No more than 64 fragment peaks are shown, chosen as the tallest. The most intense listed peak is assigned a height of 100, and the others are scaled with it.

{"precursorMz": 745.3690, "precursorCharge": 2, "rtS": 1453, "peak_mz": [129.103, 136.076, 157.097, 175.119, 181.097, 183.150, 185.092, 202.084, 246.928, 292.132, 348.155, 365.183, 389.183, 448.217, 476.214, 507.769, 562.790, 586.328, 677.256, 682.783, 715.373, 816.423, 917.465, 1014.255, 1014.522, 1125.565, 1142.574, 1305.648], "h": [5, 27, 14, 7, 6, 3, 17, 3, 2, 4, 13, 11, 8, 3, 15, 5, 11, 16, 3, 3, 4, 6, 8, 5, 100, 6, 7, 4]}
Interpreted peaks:
mz,ion
175.119,y(1) +R
586.328,y(5)
715.373,y(6) +E
816.423,y(7) +T
917.465,y(8) +T
1014.522,y(9) +P
507.769,y(9)^2+
1142.574,y(10) +Q
1305.648,y(11) +Y
185.092,b(2) +SP
348.155,b(3) +Y
476.214,b(4) +Q
1125.565,y(10)-NH3
562.790,y(10)-H2O^2+
157.097,a(2)
448.217,a(4)
292.132,internal YQ
389.183,internal PYQ
136.076,Y immonium
Assignment: SPYQPTTEPVSQR - secure
Elemental formula: C64H100N18O23; Error: +1.7 ppm; Cleavages seen: 8 of 12; Protein's organism: Homo sapiens; Observed mass: 1488.723 Da

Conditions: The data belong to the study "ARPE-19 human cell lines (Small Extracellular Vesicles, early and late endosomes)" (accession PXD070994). The sample comes from Homo sapiens. Experimental condition: strain: ARPE-19; material: late endosomes; genotype: wild type. The peptides result from digestion with trypsin. Mass spectrometer: Q Exactive HF.